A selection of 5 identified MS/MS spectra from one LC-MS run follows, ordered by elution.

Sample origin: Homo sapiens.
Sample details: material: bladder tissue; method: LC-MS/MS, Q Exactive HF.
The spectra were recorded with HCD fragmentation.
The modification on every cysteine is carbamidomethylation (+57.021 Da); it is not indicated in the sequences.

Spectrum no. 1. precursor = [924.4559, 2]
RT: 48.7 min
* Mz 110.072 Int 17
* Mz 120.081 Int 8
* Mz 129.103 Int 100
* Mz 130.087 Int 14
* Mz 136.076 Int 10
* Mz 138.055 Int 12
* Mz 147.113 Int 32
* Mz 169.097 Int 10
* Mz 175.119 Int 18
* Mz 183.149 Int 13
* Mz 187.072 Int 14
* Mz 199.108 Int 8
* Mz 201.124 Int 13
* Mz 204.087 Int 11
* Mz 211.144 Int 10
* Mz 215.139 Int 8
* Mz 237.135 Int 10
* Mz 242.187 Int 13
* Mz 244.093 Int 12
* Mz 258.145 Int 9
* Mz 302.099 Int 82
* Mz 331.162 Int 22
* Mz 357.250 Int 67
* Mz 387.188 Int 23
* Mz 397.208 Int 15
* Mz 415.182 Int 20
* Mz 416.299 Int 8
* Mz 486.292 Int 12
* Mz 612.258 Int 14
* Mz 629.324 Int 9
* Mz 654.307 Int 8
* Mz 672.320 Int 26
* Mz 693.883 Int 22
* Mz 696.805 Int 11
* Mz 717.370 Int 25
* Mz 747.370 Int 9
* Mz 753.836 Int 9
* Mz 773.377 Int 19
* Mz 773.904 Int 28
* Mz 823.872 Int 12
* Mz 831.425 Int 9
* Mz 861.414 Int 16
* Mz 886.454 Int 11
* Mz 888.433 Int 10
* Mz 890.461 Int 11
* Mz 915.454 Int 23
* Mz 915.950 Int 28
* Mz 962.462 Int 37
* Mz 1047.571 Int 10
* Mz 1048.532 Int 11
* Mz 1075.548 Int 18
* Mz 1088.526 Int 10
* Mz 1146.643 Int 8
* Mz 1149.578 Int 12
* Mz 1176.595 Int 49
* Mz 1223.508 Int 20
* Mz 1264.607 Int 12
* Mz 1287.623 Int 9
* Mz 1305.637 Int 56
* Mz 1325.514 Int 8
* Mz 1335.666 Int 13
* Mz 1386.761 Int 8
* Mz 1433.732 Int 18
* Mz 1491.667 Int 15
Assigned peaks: 147.11 y(1) +K | 357.25 y(3) +PL | 486.29 y(4) +E | 747.37 y(6) +CT | 861.41 y(7) +N | 962.46 y(8) +T | 1075.55 y(9) +L | 1176.60 y(10) +T | 1305.64 y(11) +E | 1433.73 y(12) +K | 717.37 y(12) 2+ | 831.43 y(14) 2+ +DL | 187.07 b(2) +GE | 302.10 b(3) +D | 415.18 b(4) +L | 672.32 b(6) +KE | 886.45 b(8) +TL | 1491.67 b(13) | 129.10 y(1)-H2O | 130.09 y(1)-NH3 | 242.19 y(2)-H2O | 1287.62 y(11)-H2O | 654.31 b(6)-H2O | 387.19 a(4) | 915.45 precursor-H2O 2+ | 915.95 precursor-NH3 2+ | 183.15 int. PL-CO | 211.14 int. PL | 215.14 int. TL | 258.15 int. KE
Candidates:
* GEDLKETLTNCTEPLK [0.99]
Calculated monoisotopic mass: 1846.8982 Da | Precursor neutral mass: 1846.897 Da | Order not shown by the fragments: G1-E2, C11-T12, P14-L15

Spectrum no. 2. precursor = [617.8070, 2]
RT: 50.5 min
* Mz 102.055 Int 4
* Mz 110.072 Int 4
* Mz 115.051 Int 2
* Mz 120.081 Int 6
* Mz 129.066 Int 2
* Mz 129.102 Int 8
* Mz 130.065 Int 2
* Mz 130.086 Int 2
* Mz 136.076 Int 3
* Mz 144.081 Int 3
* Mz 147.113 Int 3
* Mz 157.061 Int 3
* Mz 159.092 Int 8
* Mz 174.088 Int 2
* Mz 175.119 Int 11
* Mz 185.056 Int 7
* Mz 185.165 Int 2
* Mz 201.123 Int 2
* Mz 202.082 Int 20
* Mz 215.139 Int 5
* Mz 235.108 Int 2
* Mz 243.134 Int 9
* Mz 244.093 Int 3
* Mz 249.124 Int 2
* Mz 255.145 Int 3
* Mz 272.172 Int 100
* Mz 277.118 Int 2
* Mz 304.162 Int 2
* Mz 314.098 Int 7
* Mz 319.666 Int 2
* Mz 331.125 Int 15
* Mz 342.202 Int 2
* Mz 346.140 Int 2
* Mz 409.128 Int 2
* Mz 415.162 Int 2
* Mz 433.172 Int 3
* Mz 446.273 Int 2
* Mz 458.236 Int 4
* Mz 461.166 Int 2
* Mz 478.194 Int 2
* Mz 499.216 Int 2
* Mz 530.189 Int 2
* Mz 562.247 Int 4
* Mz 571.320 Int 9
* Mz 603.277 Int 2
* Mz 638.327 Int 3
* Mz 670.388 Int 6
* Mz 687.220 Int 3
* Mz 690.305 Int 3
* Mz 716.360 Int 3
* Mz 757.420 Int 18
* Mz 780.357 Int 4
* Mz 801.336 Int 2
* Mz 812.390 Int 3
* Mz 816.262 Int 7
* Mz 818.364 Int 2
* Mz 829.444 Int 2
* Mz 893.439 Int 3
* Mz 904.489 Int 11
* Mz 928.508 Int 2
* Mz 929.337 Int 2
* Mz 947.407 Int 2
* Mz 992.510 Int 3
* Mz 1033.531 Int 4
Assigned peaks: 175.12 y(1) +R | 272.17 y(2) +P | 458.24 y(4) +AD | 571.32 y(5) +I | 670.39 y(6) +V | 757.42 y(7) +S | 904.49 y(8) +F | 1033.53 y(9) +E | 202.08 b(2) +SN | 331.13 b(3) +E | 478.19 b(4) +F | 255.15 y(2)-NH3 | 185.06 b(2)-NH3 | 314.10 b(3)-NH3 | 461.17 b(4)-NH3 | 174.09 a(2) | 235.11 int. FS | 244.09 int. NE | 249.12 int. EF-CO | 277.12 int. EF | 102.06 immonium E | 120.08 immonium F
Candidates:
* SNEFSVIADPR [0.99]
Calculated monoisotopic mass: 1233.5990 Da | Precursor neutral mass: 1233.599 Da | Order not shown by the fragments: S1-N2, A8-D9

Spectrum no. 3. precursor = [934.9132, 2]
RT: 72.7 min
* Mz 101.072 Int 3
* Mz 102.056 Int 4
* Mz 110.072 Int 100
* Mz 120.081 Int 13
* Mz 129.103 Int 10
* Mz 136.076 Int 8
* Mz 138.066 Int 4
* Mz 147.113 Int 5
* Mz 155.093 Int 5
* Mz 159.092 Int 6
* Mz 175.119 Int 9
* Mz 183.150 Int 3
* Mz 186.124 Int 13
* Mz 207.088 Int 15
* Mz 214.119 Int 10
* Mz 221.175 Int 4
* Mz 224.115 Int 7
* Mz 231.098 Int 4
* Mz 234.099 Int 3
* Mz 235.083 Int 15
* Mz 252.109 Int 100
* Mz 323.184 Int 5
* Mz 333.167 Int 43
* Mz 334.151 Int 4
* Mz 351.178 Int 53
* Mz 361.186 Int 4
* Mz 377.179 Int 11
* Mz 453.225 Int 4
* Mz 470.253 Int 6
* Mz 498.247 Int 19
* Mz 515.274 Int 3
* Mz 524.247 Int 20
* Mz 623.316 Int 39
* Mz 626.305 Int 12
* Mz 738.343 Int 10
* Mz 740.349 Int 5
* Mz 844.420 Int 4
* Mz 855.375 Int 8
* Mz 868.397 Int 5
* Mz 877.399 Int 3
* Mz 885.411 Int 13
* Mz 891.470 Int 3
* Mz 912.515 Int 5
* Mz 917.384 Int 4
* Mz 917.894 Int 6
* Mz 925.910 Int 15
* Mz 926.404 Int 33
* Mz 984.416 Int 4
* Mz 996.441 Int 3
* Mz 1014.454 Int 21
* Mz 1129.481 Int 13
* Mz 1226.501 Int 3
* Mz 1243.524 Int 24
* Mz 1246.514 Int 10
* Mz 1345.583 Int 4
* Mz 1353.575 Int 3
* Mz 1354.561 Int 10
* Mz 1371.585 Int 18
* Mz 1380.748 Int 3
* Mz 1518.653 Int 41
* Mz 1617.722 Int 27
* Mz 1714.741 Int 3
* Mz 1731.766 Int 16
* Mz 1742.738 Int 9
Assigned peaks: 377.18 y(3) +SRD | 524.25 y(4) +F | 623.32 y(5) +V | 738.34 y(6) +D | 885.41 y(7) +F | 1014.45 y(8) +E | 1129.48 y(9) +D | 1243.52 y(10) +N | 1371.59 y(11) +Q | 1518.65 y(12) +F | 1617.72 y(13) +V | 1731.77 y(14) +N | 252.11 b(2) +HN | 351.18 b(3) +V | 498.25 b(4) +F | 626.31 b(5) +Q | 740.35 b(6) +N | 855.38 b(7) +D | 984.42 b(8) +E | 1246.51 b(10) +FD | 1345.58 b(11) +V | 868.40 b(14) 2+ +FSR | 996.44 y(8)-H2O | 1226.50 y(10)-NH3 | 1353.58 y(11)-H2O | 1354.56 y(11)-NH3 | 1714.74 y(14)-NH3 | 234.10 b(2)-H2O | 235.08 b(2)-NH3 | 333.17 b(3)-H2O | 334.15 b(3)-NH3 | 224.12 a(2) | 323.18 a(3) | 470.25 a(4) | 925.91 precursor-H2O 2+ | 926.40 precursor-NH3 2+ | 186.12 int. NV-CO | 214.12 int. NV | 361.19 int. NVF | 101.07 immonium Q | 102.06 immonium E | 110.07 immonium H | 120.08 immonium F
Candidates:
* HNVFQNDEFDVFSRD [0.99]
Calculated monoisotopic mass: 1867.8125 Da | Precursor neutral mass: 1867.812 Da | Order not shown by the fragments: S13-R14

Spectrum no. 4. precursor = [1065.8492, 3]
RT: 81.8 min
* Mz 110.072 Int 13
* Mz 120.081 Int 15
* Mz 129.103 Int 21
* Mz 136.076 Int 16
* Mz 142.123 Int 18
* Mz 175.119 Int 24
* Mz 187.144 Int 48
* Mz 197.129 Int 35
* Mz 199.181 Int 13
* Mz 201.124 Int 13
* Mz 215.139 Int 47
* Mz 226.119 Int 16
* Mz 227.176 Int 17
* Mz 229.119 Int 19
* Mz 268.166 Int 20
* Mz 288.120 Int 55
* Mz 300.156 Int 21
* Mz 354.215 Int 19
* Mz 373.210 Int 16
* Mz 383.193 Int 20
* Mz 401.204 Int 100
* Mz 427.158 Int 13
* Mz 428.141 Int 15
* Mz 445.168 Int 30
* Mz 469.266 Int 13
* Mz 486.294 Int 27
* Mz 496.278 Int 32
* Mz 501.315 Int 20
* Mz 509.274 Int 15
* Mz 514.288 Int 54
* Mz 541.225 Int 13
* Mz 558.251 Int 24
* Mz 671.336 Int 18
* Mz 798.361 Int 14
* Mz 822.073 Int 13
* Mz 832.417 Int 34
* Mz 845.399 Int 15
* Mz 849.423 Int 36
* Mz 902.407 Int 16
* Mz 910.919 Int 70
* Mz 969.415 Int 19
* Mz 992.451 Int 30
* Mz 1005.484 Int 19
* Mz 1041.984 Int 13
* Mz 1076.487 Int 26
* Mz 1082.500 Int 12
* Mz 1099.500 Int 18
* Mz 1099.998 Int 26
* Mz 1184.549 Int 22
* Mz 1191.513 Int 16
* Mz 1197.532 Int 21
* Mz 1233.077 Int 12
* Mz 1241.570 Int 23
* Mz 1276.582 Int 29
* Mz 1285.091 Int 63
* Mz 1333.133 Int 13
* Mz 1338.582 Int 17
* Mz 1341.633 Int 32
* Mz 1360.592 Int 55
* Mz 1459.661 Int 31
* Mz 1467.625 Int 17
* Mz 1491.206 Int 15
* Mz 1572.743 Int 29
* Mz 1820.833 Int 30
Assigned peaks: 501.32 y(4) | 832.42 y(7) +SED | 1076.49 y(9) +ED | 1191.51 y(10) +D | 1338.58 y(11) +F | 1467.63 y(12) +E | 798.36 y(13) 2+ +K | 1820.83 y(15) +PQ | 910.92 y(15) 2+ | 992.45 y(16) 2+ +Y | 1041.98 y(17) 2+ +V | 1099.50 y(18) 2+ +D | 1184.55 y(20) 2+ +GI | 1241.57 y(21) 2+ +N | 1285.09 y(22) 2+ +S | 1341.63 y(23) 2+ +L | 1491.21 y(26) 2+ +ADL | 215.14 b(2) +IT | 401.20 b(4) +AD | 514.29 b(5) +L | 902.41 y(15)-NH3 2+ | 1276.58 y(22)-NH3 2+ | 197.13 b(2)-H2O | 268.17 b(3)-H2O | 383.19 b(4)-H2O | 496.28 b(5)-H2O | 187.14 a(2) | 373.21 a(4) | 486.29 a(5) | 199.18 int. LL-CO | 201.12 int. LS | 226.12 int. PQ | 227.18 int. LL | 229.12 int. DL | 288.12 int. TAD | 300.16 int. ADL | 354.22 int. PQK | 120.08 immonium F | 136.08 immonium Y | 1100.00 y(18) 2+ isotope
Candidates:
* ITADLLSNGIDVYPQKEFDEDSEDRLVN [0.99]
Calculated monoisotopic mass: 3194.5255 Da | Precursor neutral mass: 3194.526 Da | Order not shown by the fragments: I1-T2, A3-D4, G9-I10, P14-Q15, E20-D21, S22-D24, R25-N28

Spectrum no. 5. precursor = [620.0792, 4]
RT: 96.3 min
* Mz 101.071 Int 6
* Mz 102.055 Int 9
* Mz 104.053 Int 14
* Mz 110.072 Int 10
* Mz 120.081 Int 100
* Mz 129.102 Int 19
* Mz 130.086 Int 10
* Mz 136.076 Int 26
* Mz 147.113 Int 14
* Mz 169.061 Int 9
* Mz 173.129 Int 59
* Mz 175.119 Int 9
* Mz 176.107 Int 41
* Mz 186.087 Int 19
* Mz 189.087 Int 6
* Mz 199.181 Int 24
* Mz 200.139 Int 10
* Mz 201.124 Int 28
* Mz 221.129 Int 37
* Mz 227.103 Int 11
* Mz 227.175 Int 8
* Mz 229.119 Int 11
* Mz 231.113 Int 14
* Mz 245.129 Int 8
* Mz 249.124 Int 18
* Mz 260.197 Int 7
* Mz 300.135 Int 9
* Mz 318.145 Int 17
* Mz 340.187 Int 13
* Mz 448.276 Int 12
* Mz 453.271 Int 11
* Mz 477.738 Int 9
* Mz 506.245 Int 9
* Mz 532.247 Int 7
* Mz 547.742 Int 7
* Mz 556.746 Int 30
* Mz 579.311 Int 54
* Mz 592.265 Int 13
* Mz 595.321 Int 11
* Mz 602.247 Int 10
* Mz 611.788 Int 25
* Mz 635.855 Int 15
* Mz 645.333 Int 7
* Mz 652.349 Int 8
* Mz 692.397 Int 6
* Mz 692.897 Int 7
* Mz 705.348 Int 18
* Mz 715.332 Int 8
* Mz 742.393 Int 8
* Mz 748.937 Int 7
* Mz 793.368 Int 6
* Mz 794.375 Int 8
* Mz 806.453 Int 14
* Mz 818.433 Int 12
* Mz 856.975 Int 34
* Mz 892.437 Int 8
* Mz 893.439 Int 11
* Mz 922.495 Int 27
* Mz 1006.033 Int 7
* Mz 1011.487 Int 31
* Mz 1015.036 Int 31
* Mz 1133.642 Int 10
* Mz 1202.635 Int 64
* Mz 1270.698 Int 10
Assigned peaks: 147.11 y(1) +K | 260.20 y(2) +L | 448.28 y(4) +TS | 1133.64 y(10) | 1270.70 y(11) +H | 635.86 y(11) 2+ | 692.40 y(12) 2+ +I | 748.94 y(13) 2+ +L | 806.45 y(14) 2+ +D | 856.98 y(15) 2+ +T | 922.50 y(16) 2+ +M | 1015.04 y(18) 2+ +GQ | 249.12 b(2) +FT | 129.10 y(1)-H2O | 130.09 y(1)-NH3 | 1006.03 y(18)-H2O 2+ | 231.11 b(2)-H2O | 318.15 b(3)-H2O | 221.13 a(2) | 101.07 immonium Q | 102.06 immonium E | 104.05 immonium M | 110.07 immonium H | 120.08 immonium F | 692.90 y(12) 2+ isotope
Candidates:
* FTSIGQMTDLIHTEKDLVTSLK [0.99]
Calculated monoisotopic mass: 2476.2883 Da | Precursor neutral mass: 2476.288 Da | Order not shown by the fragments: F1-T2, S3-I4, G5-Q6, T13-V18, T19-S20